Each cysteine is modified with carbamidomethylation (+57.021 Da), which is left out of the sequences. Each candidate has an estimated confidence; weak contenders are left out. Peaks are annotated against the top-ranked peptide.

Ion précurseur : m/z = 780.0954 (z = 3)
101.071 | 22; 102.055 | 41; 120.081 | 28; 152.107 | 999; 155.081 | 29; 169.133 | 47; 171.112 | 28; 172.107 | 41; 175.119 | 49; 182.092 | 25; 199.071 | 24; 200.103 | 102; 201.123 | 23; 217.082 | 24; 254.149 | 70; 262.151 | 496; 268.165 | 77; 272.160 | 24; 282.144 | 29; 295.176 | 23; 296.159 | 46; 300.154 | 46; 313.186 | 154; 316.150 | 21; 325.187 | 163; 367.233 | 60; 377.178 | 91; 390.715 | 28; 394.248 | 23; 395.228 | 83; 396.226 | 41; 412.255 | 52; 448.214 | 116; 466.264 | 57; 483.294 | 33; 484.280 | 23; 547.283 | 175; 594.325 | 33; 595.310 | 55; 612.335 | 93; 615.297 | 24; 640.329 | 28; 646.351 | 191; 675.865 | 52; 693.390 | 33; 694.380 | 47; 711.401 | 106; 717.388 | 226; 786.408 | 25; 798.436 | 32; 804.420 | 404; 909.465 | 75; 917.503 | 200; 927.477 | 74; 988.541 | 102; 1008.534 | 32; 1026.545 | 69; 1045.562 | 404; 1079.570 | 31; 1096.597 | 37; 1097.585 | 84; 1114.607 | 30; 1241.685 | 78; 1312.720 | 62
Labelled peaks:
mz,ion
175.119,y1 +R
262.151,y2 +S
377.178,y3 +D
448.214,y4 +A
547.283,y5 +V
646.351,y6 +V
717.388,y7 +A
804.420,y8 +S
917.503,y9 +L
988.541,y10 +A
1045.562,y11 +G
1241.685,y12 +K(cr)
1312.720,y13 +A
200.103,b2 +QA
313.186,b3 +I
412.255,b4 +V
483.294,b5 +A
612.335,b6 +E
711.401,b7 +V
798.436,b8 +S
927.477,b9 +E
1026.545,b10 +V
1097.585,b11 +A
675.865,b13++ +K(cr)G
786.408,y8-H2O
1096.597,y22-H2O++
182.092,b2-H2O
295.176,b3-H2O
296.159,b3-NH3
394.248,b4-H2O
395.228,b4-NH3
466.264,b5-NH3
594.325,b6-H2O
595.310,b6-NH3
693.390,b7-H2O
694.380,b7-NH3
909.465,b9-H2O
1008.534,b10-H2O
1079.570,b11-H2O
101.071,a1
172.107,a2
171.112,int(VA)
199.071,int(SE-H2O)
201.123,int(LS)
217.082,int(SE)
254.149,int(K(cr)G)
268.165,int(AK(cr))
272.160,int(ALS)
282.144,int(VAE-H2O)
300.154,int(VAE)
316.150,int(EVS)
325.187,int(AK(cr)G)
367.233,int(VAK(cr))
396.226,int(AK(cr)GA)
102.055,immonium E
Ranking: {"QAIVAEVSEVAK(cr)GALSAVVADSR": "firm, 99%"}
Mods: crotonylation on K12; Elemental formula: C101H172N28O35; Backbone bonds with an ion: 21 of 22; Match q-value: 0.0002; Source protein: Large ribosomal subunit protein uL10 (rplJ, P0A7J5); Measured neutral mass: 2337.264 Da; Residues the ladder does not order: Q1-A2

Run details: This sample is of Escherichia coli origin. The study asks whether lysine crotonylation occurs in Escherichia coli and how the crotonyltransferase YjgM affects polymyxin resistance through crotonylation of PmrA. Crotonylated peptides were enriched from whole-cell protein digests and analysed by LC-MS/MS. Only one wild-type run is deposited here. Experimental condition: material: whole-cell protein; genotype: wild type; extract: crotonyl-lysine peptide enrichment. The peptides come from proteins digested with trypsin. Fragment spectra were generated by HCD and measured on Q Exactive.